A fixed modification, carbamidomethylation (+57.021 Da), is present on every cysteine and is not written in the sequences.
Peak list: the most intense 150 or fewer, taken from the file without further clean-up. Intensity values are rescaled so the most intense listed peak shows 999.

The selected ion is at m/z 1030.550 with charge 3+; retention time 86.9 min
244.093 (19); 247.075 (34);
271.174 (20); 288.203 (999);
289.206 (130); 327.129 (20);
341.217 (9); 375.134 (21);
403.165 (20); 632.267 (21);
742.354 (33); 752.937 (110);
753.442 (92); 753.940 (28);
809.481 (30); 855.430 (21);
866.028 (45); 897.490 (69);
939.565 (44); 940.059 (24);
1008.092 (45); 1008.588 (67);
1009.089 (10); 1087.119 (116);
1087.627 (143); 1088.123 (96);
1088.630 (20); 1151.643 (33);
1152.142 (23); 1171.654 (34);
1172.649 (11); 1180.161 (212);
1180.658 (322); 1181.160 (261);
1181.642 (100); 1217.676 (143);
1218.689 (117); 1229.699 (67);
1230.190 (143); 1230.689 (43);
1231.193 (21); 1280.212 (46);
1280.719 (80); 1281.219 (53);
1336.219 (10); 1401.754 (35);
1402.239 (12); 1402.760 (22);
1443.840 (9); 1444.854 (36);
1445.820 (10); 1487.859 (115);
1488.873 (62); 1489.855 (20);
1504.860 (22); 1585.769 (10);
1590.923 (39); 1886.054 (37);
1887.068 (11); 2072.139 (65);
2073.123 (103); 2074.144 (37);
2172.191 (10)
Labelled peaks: 288.203 y2, 1180.658 y20++ isotope, 1181.160 y20++ 2nd isotope, 1180.161 y20++, 1087.627 y18++ isotope, 289.206 y2 isotope, 1087.119 y18++, 1487.859 y12-NH3, 752.937 y12++, 1181.642 y9, 1088.123 y18++ 2nd isotope, 753.442 y12++ isotope, 1280.719 y22++ isotope, 897.490 y7, 1008.588 y16++ isotope, 1229.699 y21++, 1488.873 y12-NH3 isotope, 1281.219 y22++ 2nd isotope, 1280.212 y22++, 1008.092 y16++, 866.028 y14++, 939.565 y15++, 1401.754 y24++, 1171.654 y20-NH3++, 247.075 int. MD, 1151.643 y19++, 809.481 y13++, 753.940 y12++ 2nd isotope, 940.059 y15++ isotope, 1152.142 y19++ isotope, 1504.860 y12, 375.134 int. MDQ, 632.267 b6, 1088.630 y18++ 3rd isotope, 403.165 b4, 271.174 y2-NH3, 244.093 int. DQ, 1009.089 y16++ 2nd isotope, 1585.769 b15
Call: GVMDQTVGEGTHFLIPILQRPHIFDIR
Match confidence: almost certain
Alternatives: none
Modifications: none
Calculated monoisotopic mass: 3088.6280 Da
Matched intensity: 79%
Protein: Prohibitin-3, mitochondrial (PHB3, O04331)
Observed mass: 3088.628 Da
Stretches of unproven order: G1-M3, G10-T11, P16-L18, Q19-R20, P21-D25, I26-R27

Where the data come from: Organism of origin: Arabidopsis thaliana. Sample details: strain: Col-0; material: roots; treatment: naphthyl acetic acid; dose: 5 µM; time: 3 days after treatment (17 days growth); medium: 0.3x Murashige and Skoog, 1% sucrose, liquid; extract: anti-GFP co-immunoprecipitation of crosslinked microsomes. Enzyme used for proteolysis: trypsin. The instrument used was Q Exactive.